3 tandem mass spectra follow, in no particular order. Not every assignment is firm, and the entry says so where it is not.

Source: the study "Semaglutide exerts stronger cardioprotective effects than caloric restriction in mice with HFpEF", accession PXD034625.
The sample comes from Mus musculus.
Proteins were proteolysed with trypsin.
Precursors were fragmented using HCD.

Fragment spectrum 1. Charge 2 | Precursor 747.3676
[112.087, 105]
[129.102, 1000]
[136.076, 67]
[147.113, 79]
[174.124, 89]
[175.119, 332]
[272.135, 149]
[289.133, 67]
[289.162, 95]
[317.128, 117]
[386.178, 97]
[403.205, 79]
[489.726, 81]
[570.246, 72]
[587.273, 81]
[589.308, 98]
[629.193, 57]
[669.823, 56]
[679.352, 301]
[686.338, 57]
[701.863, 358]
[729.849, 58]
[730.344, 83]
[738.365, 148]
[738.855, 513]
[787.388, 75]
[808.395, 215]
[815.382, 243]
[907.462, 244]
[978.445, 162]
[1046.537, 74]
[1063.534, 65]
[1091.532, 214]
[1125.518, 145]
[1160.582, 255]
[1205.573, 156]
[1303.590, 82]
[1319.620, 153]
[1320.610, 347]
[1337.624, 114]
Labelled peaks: y(1) +R = 175.12, y(2) +N = 289.16, y(3) +N = 403.21, y(5) +YL = 679.35, y(6) +E = 808.40, y(7) +V = 907.46, y(9)(2+) +NR = 589.31, b(2) +[+57.0215]-VC[+57.0215] = 317.13, b(4) +NR = 587.27, b(5) +V = 686.34, b(6) +E = 815.38, b(7) +Y = 978.45, b(7)(2+) = 489.73, b(8) +L = 1091.53, b(9) +N = 1205.57, b(10) +N = 1319.62, y(2)-NH3 = 272.14, y(3)-NH3 = 386.18, y(8)-NH3 = 1046.54, y(9)-NH3 = 1160.58, y(10)-NH3 = 1320.61, b(4)-NH3 = 570.25, a(1) = 129.10, a(2) = 289.13, a(6) = 787.39, a(8) = 1063.53, precursor-H2O(2+) = 738.37, precursor-NH3(2+) = 738.86, imm R-NH3 = 112.09, imm Y = 136.08
Top candidate: [+57.0215]-VC[+57.0215]NRVEYLNNR
Estimated confidence: favoured

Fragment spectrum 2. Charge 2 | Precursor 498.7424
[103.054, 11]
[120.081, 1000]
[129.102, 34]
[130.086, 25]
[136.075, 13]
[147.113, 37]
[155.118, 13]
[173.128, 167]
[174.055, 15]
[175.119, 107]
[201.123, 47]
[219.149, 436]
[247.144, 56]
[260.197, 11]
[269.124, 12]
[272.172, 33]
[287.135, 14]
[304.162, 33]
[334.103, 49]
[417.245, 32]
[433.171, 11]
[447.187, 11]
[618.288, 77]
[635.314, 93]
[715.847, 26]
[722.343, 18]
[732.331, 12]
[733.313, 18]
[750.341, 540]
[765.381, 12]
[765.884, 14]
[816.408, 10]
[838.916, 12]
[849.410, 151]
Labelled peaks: y(1) +R = 175.12, y(2) +E = 304.16, y(3) +I = 417.25, y(4) +W[+31.9898] = 635.31, y(5) +D = 750.34, y(6) +V = 849.41, b(2) +FV = 247.14, y(2)-NH3 = 287.14, y(4)-NH3 = 618.29, y(5)-H2O = 732.33, y(5)-NH3 = 733.31, a(2) = 219.15, int DW[+31.9898] = 334.10, int VDW[+31.9898] = 433.17, int DW[+31.9898]I = 447.19, imm F = 120.08
Top candidate: FVDW[+31.9898]IER
Estimated confidence: probable
Molecular formula: C46H65N11O14 | Mass error: -1.0 ppm | Intensity explained: 84% | Cleavages seen: 6 of 6 | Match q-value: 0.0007 | Source protein: Plasminogen (Plg, P20918) | Protein positions: 801-807

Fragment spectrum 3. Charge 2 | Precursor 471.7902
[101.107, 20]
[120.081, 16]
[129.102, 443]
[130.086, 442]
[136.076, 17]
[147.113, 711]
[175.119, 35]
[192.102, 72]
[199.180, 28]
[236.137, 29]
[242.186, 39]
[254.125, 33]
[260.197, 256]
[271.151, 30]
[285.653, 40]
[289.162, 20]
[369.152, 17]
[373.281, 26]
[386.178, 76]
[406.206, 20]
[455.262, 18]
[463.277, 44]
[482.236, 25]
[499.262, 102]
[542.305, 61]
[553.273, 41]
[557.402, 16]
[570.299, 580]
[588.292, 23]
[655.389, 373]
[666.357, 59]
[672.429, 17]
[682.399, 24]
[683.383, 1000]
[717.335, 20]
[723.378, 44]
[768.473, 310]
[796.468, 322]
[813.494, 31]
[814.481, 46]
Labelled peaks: y(1) +K = 147.11, y(2) +L = 260.20, y(3) +L = 373.28, y(5) +IA = 557.40, y(6) +D = 672.43, b(2) +NR = 271.15, b(3) +D = 386.18, b(4) +I = 499.26, b(5) +A = 570.30, b(5)(2+) = 285.65, b(6) +L = 683.38, b(7) +L = 796.47, y(1)-H2O = 129.10, y(1)-NH3 = 130.09, y(2)-H2O = 242.19, b(2)-NH3 = 254.13, b(3)-NH3 = 369.15, b(4)-NH3 = 482.24, b(5)-NH3 = 553.27, b(6)-NH3 = 666.36, a(5) = 542.31, a(6) = 655.39, a(7) = 768.47, precursor-NH3(2+) = 463.28, imm K = 101.11
Top candidate: NRDIALLK
Estimated confidence: secure
Molecular formula: C41H75N13O12 | Mass error: +0.0 ppm | Intensity explained: 92% | Cleavages seen: 6 of 7 | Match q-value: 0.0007 | Source protein: Plasminogen (Plg, P20918) | Protein positions: 665-672